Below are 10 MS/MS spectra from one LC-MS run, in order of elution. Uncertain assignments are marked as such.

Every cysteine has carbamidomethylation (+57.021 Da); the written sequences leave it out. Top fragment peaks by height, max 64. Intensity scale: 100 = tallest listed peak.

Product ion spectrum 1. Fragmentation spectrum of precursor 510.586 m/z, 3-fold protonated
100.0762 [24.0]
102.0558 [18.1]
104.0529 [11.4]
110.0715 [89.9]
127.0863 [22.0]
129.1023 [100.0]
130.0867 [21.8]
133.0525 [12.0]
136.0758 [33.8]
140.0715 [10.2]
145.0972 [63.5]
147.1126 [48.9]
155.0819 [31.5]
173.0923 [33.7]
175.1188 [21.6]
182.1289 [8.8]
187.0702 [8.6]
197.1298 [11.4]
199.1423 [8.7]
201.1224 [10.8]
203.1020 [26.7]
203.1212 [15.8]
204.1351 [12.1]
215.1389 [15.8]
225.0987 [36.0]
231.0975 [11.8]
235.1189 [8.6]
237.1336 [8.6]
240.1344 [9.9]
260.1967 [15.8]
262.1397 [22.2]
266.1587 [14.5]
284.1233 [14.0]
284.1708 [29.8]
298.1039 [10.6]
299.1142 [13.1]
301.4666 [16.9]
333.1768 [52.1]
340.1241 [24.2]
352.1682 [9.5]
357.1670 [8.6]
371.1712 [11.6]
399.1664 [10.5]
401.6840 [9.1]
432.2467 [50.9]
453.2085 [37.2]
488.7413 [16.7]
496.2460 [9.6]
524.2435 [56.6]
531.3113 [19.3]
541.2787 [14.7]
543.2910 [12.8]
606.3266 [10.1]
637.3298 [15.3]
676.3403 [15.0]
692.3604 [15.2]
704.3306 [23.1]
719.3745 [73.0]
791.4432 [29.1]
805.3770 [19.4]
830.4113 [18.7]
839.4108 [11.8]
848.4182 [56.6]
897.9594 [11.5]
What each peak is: 147.1126: y1 | 284.1708: y2 | 541.2787: y4 | 704.3306: y5 | 805.3770: y6 | 225.0987: b2 | 340.1241: b3 | 453.2085: b4 | 524.2435: b5 | 637.3298: b6 | 129.1023: y1-H2O | 130.0867: y1-NH3 | 266.1587: y2-H2O | 102.0558: immonium E | 110.0715: immonium H | 136.0758: immonium Y
Sequences that fit:
#1 SHDLAISTYQEHK at M+1 (99%)
Modified residues: none
Chemical formula: C66H101N19O23
Calculated mass: 1527.7318 Da
Share of listed intensity explained: 38%

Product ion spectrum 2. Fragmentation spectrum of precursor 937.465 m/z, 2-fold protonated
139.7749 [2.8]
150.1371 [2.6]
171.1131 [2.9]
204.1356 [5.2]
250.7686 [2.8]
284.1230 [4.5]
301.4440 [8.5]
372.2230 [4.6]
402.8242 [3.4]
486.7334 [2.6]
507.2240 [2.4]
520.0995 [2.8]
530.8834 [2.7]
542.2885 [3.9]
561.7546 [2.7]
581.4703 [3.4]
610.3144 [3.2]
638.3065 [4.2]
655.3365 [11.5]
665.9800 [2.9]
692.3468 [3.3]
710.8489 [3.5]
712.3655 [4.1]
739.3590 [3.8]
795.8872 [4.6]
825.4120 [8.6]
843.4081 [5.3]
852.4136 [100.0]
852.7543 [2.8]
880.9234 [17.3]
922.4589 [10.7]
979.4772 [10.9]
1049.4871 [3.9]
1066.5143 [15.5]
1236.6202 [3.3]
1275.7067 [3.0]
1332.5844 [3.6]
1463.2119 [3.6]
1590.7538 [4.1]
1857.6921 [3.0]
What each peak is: 204.1356: y2 | 372.2230: y4 | 542.2885: y6 | 655.3365: y7 | 712.3655: y8 | 825.4120: y9 | 922.4589: y10 | 979.4772: y11 | 1066.5143: y12 | 1236.6202: y14 | 710.8489: y16++ | 739.3590: y17++ | 1590.7538: y18 | 795.8872: y18++ | 852.4136: y19++ | 880.9234: y20++ | 171.1131: b2 | 638.3065: b7 | 1049.4871: y12-NH3 | 843.4081: y19-H2O++ | 610.3144: a7 | 284.1230: int GP(+15.99)P(+15.99)
Sequences that fit:
#1 IGP(+15.99)P(+15.99)GPSGISGPP(+15.99)GP(+15.99)P(+15.99)GPAGK (75%)

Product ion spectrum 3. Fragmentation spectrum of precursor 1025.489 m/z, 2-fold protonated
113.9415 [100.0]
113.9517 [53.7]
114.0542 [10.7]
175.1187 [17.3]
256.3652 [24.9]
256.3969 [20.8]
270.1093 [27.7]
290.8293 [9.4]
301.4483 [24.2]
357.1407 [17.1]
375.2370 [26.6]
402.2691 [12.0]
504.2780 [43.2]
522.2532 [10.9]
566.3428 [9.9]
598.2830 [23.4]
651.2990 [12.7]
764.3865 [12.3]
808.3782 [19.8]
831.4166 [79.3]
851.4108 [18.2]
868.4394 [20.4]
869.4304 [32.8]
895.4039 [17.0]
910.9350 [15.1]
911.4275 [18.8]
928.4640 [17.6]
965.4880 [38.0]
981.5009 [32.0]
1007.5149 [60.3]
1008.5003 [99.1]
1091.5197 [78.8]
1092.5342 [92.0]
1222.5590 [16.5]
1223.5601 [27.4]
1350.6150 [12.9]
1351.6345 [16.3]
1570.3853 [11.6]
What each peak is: 175.1187: y1 | 808.3782: y8 | 895.4039: y9 | 1091.5197: y11 | 1222.5590: y12 | 1350.6150: y13 | 1223.5601: b12-NH3
Sequences that fit:
#1 DLPGDSLQMPVSPSSSTSSR at M+2 (90%)
Modified residues: none
Chemical formula: C83H138N24O34S
Calculated mass: 2046.9528 Da
Share of listed intensity explained: 16%

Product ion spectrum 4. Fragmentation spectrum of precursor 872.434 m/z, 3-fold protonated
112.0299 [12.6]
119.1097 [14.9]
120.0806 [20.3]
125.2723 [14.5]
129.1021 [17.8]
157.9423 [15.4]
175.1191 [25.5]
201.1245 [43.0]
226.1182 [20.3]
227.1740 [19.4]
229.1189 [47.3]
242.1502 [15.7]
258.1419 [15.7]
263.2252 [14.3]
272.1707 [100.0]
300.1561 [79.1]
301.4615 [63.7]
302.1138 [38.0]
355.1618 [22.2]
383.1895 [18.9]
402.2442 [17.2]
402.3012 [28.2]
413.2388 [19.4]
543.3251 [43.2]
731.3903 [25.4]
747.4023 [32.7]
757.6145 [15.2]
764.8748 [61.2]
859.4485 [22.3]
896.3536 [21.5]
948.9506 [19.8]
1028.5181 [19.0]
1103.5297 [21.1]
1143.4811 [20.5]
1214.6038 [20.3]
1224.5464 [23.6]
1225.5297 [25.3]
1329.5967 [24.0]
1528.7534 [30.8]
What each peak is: 175.1191: y1 | 543.3251: y5 | 272.1707: y5++ | 731.3903: y7 | 859.4485: y8 | 1103.5297: y10 | 1528.7534: y14 | 764.8748: y14++ | 229.1189: b2 | 300.1561: b3 | 413.2388: b4 | 1214.6038: y11-NH3 | 201.1245: a2 | 242.1502: int IQ
Sequences that fit:
#1 DLAIQLGM(+15.99)LDPAEKDEQGMPVTAR at M+1 (90%)
Modified residues: oxidation on M8
Chemical formula: C110H184N30O39S2
Calculated mass: 2613.2778 Da
Share of listed intensity explained: 50%

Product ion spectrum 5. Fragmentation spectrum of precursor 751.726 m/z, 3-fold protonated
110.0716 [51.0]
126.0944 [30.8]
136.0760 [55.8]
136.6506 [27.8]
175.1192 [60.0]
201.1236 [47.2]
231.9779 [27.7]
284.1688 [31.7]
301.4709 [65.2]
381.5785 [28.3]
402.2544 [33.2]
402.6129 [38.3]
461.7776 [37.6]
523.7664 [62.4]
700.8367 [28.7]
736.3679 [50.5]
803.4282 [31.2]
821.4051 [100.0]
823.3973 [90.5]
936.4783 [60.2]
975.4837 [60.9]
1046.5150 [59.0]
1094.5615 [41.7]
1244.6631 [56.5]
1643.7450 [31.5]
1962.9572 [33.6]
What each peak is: 284.1688: y2 | 736.3679: y6 | 823.3973: y7 | 936.4783: y8 | 1094.5615: y10 | 821.4051: b8 | 975.4837: b10 | 1046.5150: b11 | 523.7664: b11++ | 110.0716: immonium H
Sequences that fit:
#1 AVGHLDDLPGALSALSDLH(+15.99)AHK (35%)

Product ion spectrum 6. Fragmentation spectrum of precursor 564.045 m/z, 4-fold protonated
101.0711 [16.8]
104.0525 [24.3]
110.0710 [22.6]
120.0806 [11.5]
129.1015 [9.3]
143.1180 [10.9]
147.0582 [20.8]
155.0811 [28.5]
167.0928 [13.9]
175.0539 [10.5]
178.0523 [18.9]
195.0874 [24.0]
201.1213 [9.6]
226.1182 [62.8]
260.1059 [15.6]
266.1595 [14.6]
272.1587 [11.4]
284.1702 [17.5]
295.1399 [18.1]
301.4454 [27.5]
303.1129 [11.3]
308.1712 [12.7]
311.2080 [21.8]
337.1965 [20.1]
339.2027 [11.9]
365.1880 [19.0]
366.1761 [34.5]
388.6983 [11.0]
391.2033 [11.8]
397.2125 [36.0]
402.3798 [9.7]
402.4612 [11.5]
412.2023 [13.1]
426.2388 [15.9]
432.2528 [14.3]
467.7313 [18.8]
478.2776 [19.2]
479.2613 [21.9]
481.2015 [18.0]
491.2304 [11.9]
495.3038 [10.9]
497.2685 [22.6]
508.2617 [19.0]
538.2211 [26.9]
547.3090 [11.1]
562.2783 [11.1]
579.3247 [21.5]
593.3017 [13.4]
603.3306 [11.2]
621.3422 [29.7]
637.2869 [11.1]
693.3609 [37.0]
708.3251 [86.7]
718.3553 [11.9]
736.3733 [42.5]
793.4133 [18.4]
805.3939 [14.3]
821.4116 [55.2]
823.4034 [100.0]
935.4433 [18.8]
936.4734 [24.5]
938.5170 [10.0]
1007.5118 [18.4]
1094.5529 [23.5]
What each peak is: 284.1702: y2 | 508.2617: y4 | 621.3422: y5 | 736.3733: y6 | 823.4034: y7 | 412.2023: y7++ | 936.4734: y8 | 1007.5118: y9 | 1094.5529: y10 | 365.1880: b4 | 478.2776: b5 | 593.3017: b6 | 708.3251: b7 | 821.4116: b8 | 129.1015: y1-H2O | 266.1595: y2-H2O | 337.1965: y3-H2O | 491.2304: y4-NH3 | 718.3553: y6-H2O | 805.3939: y7-H2O | 143.1180: a2 | 793.4133: a8 | 226.1182: int PGA | 272.1587: int ALS | 308.1712: int GHL | 339.2027: int LPGA | 366.1761: int HLD | 481.2015: int HLDD | 497.2685: int PGALSA | 110.0710: immonium H
Sequences that fit:
#1 AVGHLDDLPGALSALSDLH(+15.99)AHK (70%)

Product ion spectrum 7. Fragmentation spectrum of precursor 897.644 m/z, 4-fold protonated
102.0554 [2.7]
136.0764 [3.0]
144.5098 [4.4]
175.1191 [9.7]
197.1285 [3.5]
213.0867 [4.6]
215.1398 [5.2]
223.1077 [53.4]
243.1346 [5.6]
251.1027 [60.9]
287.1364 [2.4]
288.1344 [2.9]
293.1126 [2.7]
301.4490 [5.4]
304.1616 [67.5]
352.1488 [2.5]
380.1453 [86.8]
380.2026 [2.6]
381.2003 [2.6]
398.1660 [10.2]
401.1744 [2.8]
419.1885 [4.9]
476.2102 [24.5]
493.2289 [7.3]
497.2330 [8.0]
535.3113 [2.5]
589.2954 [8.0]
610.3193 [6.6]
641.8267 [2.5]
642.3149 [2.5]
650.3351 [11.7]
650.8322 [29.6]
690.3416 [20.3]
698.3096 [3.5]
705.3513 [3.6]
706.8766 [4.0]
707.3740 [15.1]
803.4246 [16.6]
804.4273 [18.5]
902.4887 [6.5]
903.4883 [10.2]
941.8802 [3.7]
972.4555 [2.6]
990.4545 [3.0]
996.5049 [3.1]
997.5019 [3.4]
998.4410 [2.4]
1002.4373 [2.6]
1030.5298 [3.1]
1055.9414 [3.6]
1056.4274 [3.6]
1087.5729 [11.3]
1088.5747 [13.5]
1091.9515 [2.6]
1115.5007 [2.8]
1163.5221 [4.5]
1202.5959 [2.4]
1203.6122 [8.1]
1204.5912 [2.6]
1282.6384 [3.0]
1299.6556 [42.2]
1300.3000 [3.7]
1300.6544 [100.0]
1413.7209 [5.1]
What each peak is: 175.1191: y1 | 535.3113: y4 | 650.3351: y5 | 497.2330: y8++ | 698.3096: y12++ | 941.8802: y16++ | 998.4410: y17++ | 1055.9414: y18++ | 705.3513: b6 | 804.4273: b7 | 1163.5221: b10 | 102.0554: immonium E | 136.0764: immonium Y
Sequences that fit:
#1 KADYQVVDDEIEADLEENDASEDDIDDGFRR at M+1 (90%)
Modified residues: none
Chemical formula: C148H224N40O64
Calculated mass: 3585.5503 Da
Share of listed intensity explained: 10%

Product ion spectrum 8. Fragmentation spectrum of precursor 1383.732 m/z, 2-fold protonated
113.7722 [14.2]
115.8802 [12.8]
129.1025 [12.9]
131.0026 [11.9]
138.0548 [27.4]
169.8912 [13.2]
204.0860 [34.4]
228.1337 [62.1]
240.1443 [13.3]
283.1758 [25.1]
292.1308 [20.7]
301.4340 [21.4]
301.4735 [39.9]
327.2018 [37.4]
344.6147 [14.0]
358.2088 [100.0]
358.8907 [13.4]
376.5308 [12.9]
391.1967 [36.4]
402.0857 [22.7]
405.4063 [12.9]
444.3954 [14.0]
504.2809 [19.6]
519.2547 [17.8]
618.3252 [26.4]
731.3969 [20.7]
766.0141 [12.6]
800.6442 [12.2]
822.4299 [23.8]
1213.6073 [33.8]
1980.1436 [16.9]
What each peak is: 358.2088: y3 | 1213.6073: y12 | 228.1337: b2 | 327.2018: b3 | 618.3252: b5 | 731.3969: b6 | 129.1025: y1-H2O | 283.1758: int PGK | 391.1967: int QVY | 504.2809: int VYQI | 519.2547: int QVYQ
Sequences that fit:
#1 VQVYQIPGKPDIVDPASELMAGVPNK at M+1 (60%)

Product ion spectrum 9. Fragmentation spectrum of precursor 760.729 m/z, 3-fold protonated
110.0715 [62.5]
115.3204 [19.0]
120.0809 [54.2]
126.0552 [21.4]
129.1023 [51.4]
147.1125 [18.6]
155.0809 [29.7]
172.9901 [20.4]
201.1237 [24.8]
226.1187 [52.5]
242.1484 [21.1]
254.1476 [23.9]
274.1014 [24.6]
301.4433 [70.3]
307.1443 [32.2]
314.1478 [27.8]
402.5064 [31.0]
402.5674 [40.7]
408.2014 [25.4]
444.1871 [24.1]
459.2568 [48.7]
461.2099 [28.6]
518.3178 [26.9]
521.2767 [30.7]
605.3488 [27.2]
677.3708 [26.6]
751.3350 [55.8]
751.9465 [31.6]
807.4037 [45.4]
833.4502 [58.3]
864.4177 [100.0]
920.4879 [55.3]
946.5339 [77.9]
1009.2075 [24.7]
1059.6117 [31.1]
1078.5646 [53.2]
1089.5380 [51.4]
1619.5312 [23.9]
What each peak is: 147.1125: y1 | 605.3488: y5 | 807.4037: y7 | 920.4879: y8 | 1078.5646: y10 | 408.2014: b4 | 521.2767: b5 | 751.3350: b7 | 864.4177: b8 | 1089.5380: b11 | 129.1023: y1-H2O | 226.1187: int PGA | 242.1484: int GAL | 110.0715: immonium H
Sequences that fit:
#1 (+43.01)-AVGHLDDLPGALSALSDLHAHK (25%)

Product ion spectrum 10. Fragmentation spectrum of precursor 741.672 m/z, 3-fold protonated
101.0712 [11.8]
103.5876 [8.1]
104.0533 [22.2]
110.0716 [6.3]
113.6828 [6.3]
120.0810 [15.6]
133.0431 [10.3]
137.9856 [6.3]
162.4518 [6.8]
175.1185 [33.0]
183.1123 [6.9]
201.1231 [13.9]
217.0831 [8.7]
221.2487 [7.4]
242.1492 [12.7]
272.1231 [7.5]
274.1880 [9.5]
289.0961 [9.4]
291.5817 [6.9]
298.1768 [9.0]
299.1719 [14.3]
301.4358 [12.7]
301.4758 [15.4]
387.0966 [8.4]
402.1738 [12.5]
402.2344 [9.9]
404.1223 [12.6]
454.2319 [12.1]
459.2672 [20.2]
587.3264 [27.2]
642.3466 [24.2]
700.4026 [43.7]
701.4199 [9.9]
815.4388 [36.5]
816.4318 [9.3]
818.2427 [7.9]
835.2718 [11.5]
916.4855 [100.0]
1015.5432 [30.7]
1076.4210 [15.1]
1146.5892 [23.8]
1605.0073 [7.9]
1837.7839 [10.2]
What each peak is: 175.1185: y1 | 274.1880: y2 | 459.2672: y4 | 587.3264: y5 | 700.4026: y6 | 815.4388: y7 | 916.4855: y8 | 1015.5432: y9 | 1146.5892: y10 | 272.1231: b3 | 835.2718: b7 | 1076.4210: b9 | 818.2427: b7-NH3 | 183.1123: int VT-H2O | 201.1231: int VT | 217.0831: int TD | 242.1492: int IQ | 289.0961: int CQ | 404.1223: int CQD | 101.0712: immonium Q | 104.0533: immonium M | 133.0431: immonium C(cam)
Sequences that fit:
#1 GDVCQDCIQMVTDLQNAVR at M+1 (99%)
Modified residues: only the fixed ones
Chemical formula: C88H148N28O33S3
Calculated mass: 2220.9926 Da
Share of listed intensity explained: 68%

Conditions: Organism(s): Sus scrofa domesticus. enzyme=trypsin. Setup: Q Exactive HF, HCD.